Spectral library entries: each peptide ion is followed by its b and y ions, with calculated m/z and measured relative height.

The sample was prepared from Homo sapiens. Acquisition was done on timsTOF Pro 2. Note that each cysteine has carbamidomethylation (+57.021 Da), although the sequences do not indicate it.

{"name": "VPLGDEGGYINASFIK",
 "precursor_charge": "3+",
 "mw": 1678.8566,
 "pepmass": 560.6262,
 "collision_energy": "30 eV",
 "mz_array": [396.734,407.265,482.261,494.297,565.334,611.304,668.325,679.377,725.346,742.375,792.461,888.410,1001.494],
 "intensity_array": [67.0,31.5,36.0,65.0,68.0,100.0,46.8,88.2,43.8,97.6,70.9,89.6,40.9],
 "annotation": ["y7++","y3","b5","y4","y5","b6","b7","y6","b8","y14++","y7","b9","b10"]}

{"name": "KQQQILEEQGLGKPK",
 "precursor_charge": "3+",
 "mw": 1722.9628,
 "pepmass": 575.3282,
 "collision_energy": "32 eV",
 "mz_array": [257.143,313.685,370.227,372.261,385.219,428.748,429.282,493.269,513.278,542.366,549.811,591.809,599.388,606.353,626.362,727.446,734.412,739.446,789.436,798.441,856.489,868.489,985.531,997.531,1098.615,1295.695],
 "intensity_array": [31.9,36.0,28.5,14.1,28.1,34.4,20.9,35.5,55.7,18.2,28.8,28.1,100.0,30.0,63.7,22.1,20.8,40.3,7.0,16.5,29.6,12.4,11.5,16.7,21.8,9.7],
 "annotation": ["b4++","b5++","b6++","y3","b3","y8++","y4","y9++","b4","y5","y10++","b10++","y6","y11++","b5","y7","y13++","b6","b14++","y14++","y8","b7","y9","b8","y10","b11"]}

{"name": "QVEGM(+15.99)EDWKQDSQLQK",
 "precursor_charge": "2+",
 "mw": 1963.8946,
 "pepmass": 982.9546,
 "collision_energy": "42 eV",
 "mz_array": [275.171,388.255,690.276,718.373,846.432,974.527,1160.606,1275.633],
 "intensity_array": [91.5,88.9,30.8,100.0,60.7,87.2,82.9,23.9],
 "annotation": ["y2","y3","b6","y6","y7","y8","y9","y10"]}

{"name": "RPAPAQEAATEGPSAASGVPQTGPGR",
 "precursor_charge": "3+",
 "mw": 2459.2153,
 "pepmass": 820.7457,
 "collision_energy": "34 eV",
 "mz_array": [386.215,411.217,487.262,493.288,590.291,621.347,641.331,669.842,682.334,712.374,717.852,734.363,750.389,753.371,796.887,811.442,820.405,821.426,825.398,868.464,874.932,892.464,955.496,1026.533,1104.038,1122.554,1179.575,1281.655],
 "intensity_array": [53.7,56.5,59.7,43.5,19.1,39.9,33.9,54.8,53.7,62.5,53.7,52.0,38.9,44.2,8.8,57.6,38.9,33.2,40.3,52.3,100.0,25.8,23.7,27.6,51.6,31.1,11.7,33.6],
 "annotation": ["y4","b8++","y5","b5","b12++","b6","y14++","y15++","b14++","y7","b15++","y16++","b7","b16++","b17++","y8","y18++","b8","b18++","y9","b19++","b9","y10","y11","y24++","b11","b12","y14"]}